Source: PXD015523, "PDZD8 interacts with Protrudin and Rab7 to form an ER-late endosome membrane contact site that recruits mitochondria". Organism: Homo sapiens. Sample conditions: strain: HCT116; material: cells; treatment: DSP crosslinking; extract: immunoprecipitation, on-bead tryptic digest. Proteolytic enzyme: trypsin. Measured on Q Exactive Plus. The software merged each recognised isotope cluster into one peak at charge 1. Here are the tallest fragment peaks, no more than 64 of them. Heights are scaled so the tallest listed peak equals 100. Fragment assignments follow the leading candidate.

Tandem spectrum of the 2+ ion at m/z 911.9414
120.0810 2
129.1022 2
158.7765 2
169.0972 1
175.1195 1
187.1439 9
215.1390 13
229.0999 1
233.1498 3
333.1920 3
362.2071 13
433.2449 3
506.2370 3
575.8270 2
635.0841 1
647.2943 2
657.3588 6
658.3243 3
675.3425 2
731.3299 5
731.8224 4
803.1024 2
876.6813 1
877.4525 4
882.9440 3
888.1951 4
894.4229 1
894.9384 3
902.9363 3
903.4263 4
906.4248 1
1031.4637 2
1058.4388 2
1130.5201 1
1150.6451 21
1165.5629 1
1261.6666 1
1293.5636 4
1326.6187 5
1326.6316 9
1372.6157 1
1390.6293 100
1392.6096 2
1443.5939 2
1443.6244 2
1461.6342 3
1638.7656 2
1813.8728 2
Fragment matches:
- y2, 333.1920
- y11^2+, 647.2943
- y12, 1390.6293
- y13^2+, 731.3299
- b2, 215.1390
- b3, 362.2071
- b4, 433.2449
- y1-H2O, 129.1022
- y12-CH4SO, 1326.6316
- y12-H2O, 1372.6157
- a2, 187.1439
- precursor-H2O^2+, 902.9363
- precursor-NH3^2+, 903.4263
- AP internal, 169.0972
- imm(F), 120.0810
Match: TIFAPPNTSDM(+15.99)EAVWK (fair, 70%); else none of these (speculative, 30%)